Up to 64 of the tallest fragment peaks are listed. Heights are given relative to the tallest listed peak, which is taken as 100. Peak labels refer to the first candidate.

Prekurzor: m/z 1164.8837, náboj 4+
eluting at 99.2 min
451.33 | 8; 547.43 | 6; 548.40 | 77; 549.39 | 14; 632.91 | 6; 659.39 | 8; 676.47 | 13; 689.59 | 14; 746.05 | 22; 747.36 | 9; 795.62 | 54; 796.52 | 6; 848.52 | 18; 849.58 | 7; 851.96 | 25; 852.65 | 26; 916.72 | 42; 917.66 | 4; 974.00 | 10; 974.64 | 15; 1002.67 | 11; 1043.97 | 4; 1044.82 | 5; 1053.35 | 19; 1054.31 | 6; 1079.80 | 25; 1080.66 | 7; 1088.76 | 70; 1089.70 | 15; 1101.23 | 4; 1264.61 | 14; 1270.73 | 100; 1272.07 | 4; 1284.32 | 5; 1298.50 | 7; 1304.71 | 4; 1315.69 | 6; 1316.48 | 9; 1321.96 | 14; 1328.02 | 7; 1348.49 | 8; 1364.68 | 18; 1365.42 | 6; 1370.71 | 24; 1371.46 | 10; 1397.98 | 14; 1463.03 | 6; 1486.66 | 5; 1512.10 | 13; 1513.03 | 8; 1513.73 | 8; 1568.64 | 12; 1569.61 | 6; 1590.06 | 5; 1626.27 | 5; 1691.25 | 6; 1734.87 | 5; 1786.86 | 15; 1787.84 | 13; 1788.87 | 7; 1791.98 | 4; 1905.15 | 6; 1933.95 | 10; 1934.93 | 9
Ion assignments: y1 (451.33); y2 (548.40); y2 isotope (549.39); b6++ (632.91); y3-NH3 (659.39); y3 (676.47); b7++ (689.59); b8++ (746.05); y4 (747.36); b9++ (795.62); y5 (848.52); y5 isotope (849.58); b10++ (851.96); b11++ (916.72); b12++ (974.00); b13++ (1002.67); b14++ (1053.35); b15-H2O++ (1079.80); b15++ (1088.76); b6 (1264.61); b18++ (1284.32); b19++ (1348.49); b20++ (1397.98); b22++ (1512.10); b23++ (1568.64); b9 (1590.06); b24++ (1626.27); b29++ (1905.15)
Putative peptide: [TMTpro]-VK[TMTpro]PDSEILVIEN[Deamidated]GTAFPFQVEVLDESDNITAQPK[TMTpro], 95%
PTMs: a TMTpro tag on the N-terminus, a TMTpro tag on K2, deamidation on N12 and a TMTpro tag on K34 | Elemental formula: C191[13C]21H338N42[15N]6O67 | Theoretical neutral mass: 4655.5044 Da | Error: +0.3 ppm | Backbone bonds with an ion: 21 of 33 | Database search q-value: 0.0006 | Protein's organism: Homo sapiens | Precursor neutral mass: 4655.506 Da

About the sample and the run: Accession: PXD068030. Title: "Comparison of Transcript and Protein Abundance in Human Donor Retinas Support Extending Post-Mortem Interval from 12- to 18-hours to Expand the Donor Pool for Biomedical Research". Source species: Homo sapiens. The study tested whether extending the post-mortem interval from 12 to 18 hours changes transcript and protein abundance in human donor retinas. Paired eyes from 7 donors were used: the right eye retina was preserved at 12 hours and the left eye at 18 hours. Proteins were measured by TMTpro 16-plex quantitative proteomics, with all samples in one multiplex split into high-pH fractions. Recorded for this sample: material: retina (macular punch inferior to fovea); mixed in multiplex: post-mortem interval 12 h and 18 h, 7 donors; fraction: high pH fraction 27% acetonitrile. Proteins were subjected to digestion with trypsin. Acquisition details: instrument Orbitrap Eclipse, fragmentation CID. Fragment masses are of low resolution, good to about 0.5 m/z.